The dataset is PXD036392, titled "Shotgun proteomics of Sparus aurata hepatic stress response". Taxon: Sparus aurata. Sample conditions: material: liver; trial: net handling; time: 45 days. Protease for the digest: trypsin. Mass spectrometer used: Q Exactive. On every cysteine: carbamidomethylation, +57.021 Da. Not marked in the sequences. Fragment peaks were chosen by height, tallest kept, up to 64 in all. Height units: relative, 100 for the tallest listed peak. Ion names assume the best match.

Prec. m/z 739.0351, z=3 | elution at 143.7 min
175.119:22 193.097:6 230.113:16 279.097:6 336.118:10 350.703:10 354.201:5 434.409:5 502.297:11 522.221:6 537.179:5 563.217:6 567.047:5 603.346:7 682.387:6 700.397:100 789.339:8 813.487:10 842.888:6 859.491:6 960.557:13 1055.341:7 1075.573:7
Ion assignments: 175.119 (y1+) | 502.297 (y4+) | 603.346 (y5+) | 700.397 (y6+) | 350.703 (y6++) | 813.487 (y7+) | 960.557 (y8+) | 1075.573 (y9+) | 230.113 (b2+) | 522.221 (b4+) | 682.387 (y6-H2O+) | 789.339 (b7-H2O+) | 279.097 (int YD) | 336.118 (int GYD)
Proposed peptide: TQYEVEGIGYDFIPTVLDR
P(correct): 0.99
Modifications: none; Mass error: -0.4 ppm; Cleavages seen: 9 of 18; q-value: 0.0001; Protein match: Cystathionine beta-synthase (CBS, A0A671XCX4)